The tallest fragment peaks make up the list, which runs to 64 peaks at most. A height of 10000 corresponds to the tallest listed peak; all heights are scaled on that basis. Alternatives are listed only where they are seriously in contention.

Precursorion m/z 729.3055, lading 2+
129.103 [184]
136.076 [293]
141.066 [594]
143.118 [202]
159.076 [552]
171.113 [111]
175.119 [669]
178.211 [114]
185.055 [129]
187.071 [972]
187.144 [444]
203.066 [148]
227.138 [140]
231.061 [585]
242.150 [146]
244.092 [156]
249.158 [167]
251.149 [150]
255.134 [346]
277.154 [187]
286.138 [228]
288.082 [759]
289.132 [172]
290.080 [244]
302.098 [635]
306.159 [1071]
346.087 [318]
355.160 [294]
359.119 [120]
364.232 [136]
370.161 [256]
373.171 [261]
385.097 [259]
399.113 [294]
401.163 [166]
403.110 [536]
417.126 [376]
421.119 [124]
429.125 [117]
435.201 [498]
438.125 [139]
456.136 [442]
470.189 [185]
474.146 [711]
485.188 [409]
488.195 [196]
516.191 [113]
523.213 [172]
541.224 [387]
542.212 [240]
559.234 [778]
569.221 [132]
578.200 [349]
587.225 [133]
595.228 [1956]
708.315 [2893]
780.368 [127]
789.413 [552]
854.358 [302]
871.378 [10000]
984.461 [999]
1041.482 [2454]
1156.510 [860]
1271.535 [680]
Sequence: ADDDGIYLC(+57.02)EMR
Confidence: very strong, 99%
Modified residues: carbamidomethylation on C9; Formula: C59H92N16O23S2; Mass error: +0.1 ppm; Bond coverage: 10 of 11; Residues the ladder does not order: A1-D2
Fragment assignments:
129.103 [184] (unassigned)
136.076 [293] (Y immonium)
141.066 [594] (unassigned)
143.118 [202] (internal-GI-28)
159.076 [552] (a2)
171.113 [111] (internal-GI)
175.119 [669] (y1)
178.211 [114] (unassigned)
185.055 [129] (unassigned)
187.071 [972] (b2)
187.144 [444] (unassigned)
203.066 [148] (internal-DD-28)
227.138 [140] (unassigned)
231.061 [585] (internal-DD)
242.150 [146] (unassigned)
244.092 [156] (unassigned)
249.158 [167] (internal-IY-28)
251.149 [150] (unassigned)
255.134 [346] (unassigned)
277.154 [187] (internal-IY)
286.138 [228] (internal-DGI)
288.082 [759] (internal-DDG)
289.132 [172] (y2-17)
290.080 [244] (internal-C(+57.02)E)
302.098 [635] (b3)
306.159 [1071] (y2)
346.087 [318] (internal-DDD)
355.160 [294] (unassigned)
359.119 [120] (unassigned)
364.232 [136] (unassigned)
370.161 [256] (unassigned)
373.171 [261] (unassigned)
385.097 [259] (unassigned)
399.113 [294] (b4-18)
401.163 [166] (internal-DDGI)
403.110 [536] (internal-DDDG)
417.126 [376] (b4)
421.119 [124] (internal-C(+57.02)EM)
429.125 [117] (unassigned)
435.201 [498] (y3)
438.125 [139] (unassigned)
456.136 [442] (b5-18)
470.189 [185] (unassigned)
474.146 [711] (b5)
485.188 [409] (unassigned)
488.195 [196] (unassigned)
516.191 [113] (unassigned)
523.213 [172] (unassigned)
541.224 [387] (unassigned)
542.212 [240] (unassigned)
559.234 [778] (a6)
569.221 [132] (b6-18)
578.200 [349] (y4-17)
587.225 [133] (b6)
595.228 [1956] (y4)
708.315 [2893] (y5)
780.368 [127] (unassigned)
789.413 [552] (unassigned)
854.358 [302] (y6-17)
871.378 [10000] (y6)
984.461 [999] (y7)
1041.482 [2454] (y8)
1156.510 [860] (y9)
1271.535 [680] (y10)

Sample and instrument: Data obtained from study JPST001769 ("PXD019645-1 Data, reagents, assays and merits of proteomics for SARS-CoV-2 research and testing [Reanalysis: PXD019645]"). The proteins had been digested by trypsin. Spectra were acquired on Orbitrap Fusion Lumos.